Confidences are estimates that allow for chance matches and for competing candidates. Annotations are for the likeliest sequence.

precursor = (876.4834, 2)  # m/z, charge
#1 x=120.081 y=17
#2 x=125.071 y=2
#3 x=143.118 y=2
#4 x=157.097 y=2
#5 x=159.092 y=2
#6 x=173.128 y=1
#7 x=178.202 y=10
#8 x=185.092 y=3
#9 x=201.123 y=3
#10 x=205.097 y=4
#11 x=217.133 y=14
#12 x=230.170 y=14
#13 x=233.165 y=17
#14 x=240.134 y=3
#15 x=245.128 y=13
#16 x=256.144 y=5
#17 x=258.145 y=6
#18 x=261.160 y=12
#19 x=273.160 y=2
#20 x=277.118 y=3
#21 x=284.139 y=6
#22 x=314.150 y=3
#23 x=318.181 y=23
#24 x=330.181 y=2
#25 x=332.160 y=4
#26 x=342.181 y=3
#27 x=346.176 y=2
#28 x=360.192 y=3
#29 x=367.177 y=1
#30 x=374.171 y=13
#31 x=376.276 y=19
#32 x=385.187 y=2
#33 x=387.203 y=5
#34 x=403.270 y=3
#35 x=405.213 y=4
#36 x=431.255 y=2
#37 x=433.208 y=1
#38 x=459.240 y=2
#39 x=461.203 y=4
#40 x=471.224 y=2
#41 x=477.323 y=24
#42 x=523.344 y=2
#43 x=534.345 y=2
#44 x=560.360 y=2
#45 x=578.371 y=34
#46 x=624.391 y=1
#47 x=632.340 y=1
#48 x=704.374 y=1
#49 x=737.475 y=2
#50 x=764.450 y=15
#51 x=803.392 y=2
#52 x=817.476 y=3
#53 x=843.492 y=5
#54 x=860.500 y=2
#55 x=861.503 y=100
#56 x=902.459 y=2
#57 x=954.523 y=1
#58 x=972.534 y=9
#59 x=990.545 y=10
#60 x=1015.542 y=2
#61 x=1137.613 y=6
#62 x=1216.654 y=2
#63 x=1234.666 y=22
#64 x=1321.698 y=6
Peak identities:
861.50	y5
578.37	y3
477.32	y2
318.18	b3
1234.67	y8
376.28	y1
233.17	a2
120.08	imm(F)
764.45	y4
217.13	int(PF-CO)
230.17	intact tag
245.13	int(PF)
374.17	int(PFE)
261.16	b2
990.55	y6
972.53	y6-H2O
258.15	int(GLS)
1137.61	y7
1321.70	y9
284.14	int(PW)
843.49	y5-H2O
256.14	int(PW-CO)
332.16	int(SPF)
461.20	int(SPFE)
405.21	int(FGLS)
205.10	int(FG)
201.12	int(LS)
185.09	int(SP)
240.13	int(GLS-H2O)
314.15	int(SPF-H2O)
277.12	int(FE)
157.10	int(SP-CO)
159.09	imm(W)
1216.65	y8-H2O
385.19	int(PWT)
471.22	int(PFEP)
560.36	y3-H2O
367.18	int(PWT-H2O)
173.13	int(LS-CO)
Match: LFGLSPFEPWTTK[TMT6plex]
Match probability: 0.99
Modifications: a TMT 6/10/11-plex tag on K13 | Calculated monoisotopic mass: 1750.9497 Da | Explained intensity: 88% | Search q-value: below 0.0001 | Protein: NADH dehydrogenase [ubiquinone] 1 alpha subcomplex subunit 9, mitochondrial (Ndufa9, Q9DC69) | Protein's organism: Mus musculus | Neutral mass: 1750.952 Da | Order taken from the database: L1-F2

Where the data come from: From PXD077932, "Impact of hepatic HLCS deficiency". This one is from Mus musculus. Recorded for this sample: run type: fraction series; material: liver; genotype: Hlcs floxed; time: 24 h fasted; tmt mix: eGFP-injected control and iCre-injected Hlcs liver knockout; fraction: 12. Protein digestion was performed with trypsin. Instrument: Orbitrap Fusion Lumos, HCD.